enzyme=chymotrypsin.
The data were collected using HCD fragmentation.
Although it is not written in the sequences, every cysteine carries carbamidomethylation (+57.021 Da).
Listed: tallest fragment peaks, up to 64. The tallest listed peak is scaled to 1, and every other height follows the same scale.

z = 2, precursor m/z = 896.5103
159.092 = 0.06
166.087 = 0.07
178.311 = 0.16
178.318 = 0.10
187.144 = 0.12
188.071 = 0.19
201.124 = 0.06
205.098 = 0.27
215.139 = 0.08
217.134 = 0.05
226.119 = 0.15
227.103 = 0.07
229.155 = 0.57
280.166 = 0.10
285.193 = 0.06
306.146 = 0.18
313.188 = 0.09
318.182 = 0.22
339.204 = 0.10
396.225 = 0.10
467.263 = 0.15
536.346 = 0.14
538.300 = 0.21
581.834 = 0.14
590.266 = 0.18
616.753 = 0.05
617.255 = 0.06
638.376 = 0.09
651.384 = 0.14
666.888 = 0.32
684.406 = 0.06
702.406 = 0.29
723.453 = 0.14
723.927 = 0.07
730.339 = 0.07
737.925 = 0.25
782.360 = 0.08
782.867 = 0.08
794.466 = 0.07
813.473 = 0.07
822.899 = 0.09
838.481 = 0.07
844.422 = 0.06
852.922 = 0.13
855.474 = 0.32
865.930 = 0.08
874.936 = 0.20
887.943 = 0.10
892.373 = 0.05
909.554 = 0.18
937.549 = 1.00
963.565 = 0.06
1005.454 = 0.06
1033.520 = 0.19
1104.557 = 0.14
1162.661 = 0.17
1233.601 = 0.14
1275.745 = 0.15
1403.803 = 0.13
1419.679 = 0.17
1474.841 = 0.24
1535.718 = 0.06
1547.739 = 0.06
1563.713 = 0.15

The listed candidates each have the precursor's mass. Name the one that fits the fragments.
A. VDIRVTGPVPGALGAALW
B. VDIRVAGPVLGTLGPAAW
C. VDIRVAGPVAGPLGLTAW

VDIRVTGPVPGALGAALW, choice A. Matched b and y ions by option: 16 for A, 2 for B and 2 for C.

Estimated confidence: 0.99
Assignments: {"imm W": 159.09, "internal-VT": 201.12, "y1": 205.10, "internal-PGA": 226.12, "internal-ALGA": 313.19, "y2": 318.18, "internal-PGAL": 339.20, "internal-PGALG": 396.23, "b4-NH3": 467.26, "b12++": 581.83, "b13++": 638.38, "b14++": 666.89, "b6": 684.41, "b15++": 702.41, "b16++": 737.93, "b17++": 794.47, "b8": 838.48, "y9": 855.47, "a9": 909.55, "b9": 937.55, "b12": 1162.66, "b13": 1275.75, "b15": 1403.80, "b16": 1474.84}